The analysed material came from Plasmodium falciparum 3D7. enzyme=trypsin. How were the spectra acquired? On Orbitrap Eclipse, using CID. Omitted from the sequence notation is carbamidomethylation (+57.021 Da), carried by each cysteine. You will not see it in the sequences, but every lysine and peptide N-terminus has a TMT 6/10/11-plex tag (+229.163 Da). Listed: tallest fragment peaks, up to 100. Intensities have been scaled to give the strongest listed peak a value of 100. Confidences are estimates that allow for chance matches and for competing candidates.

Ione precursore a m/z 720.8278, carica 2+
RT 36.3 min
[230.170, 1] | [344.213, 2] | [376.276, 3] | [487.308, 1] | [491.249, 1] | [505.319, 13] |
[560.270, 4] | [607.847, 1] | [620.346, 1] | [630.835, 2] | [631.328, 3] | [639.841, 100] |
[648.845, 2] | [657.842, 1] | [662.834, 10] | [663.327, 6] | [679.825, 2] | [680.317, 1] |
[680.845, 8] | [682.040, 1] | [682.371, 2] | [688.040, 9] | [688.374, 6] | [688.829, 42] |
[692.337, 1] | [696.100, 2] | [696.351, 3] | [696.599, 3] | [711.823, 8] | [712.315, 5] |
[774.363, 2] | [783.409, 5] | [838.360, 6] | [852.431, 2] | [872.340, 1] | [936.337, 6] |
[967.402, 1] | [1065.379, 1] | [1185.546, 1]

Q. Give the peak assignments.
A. 376.276 y1, 505.319 y2, 620.346 y3, 783.409 y4, 344.213 b1, 491.249 b2, 936.337 b5, 1065.379 b6, 487.308 y2-18, 852.431 y5-98, 560.270 b3-98, 838.360 b5-98, 872.340 b5-64, 967.402 b6-98, 688.829 p-64^2, 711.823 p-18^2, 712.315 p-17^2, 230.170 whole tag

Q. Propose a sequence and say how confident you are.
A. NM[+15.9949]S[+79.9663]YDEK
Chance of being right: 0.99

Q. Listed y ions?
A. y1, y2, y3 and y4.

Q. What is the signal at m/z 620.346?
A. The signal at m/z 620.346 corresponds to y3, namely the last 3 residues (DEK), charge 1+.

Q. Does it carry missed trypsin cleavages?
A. Count: 0.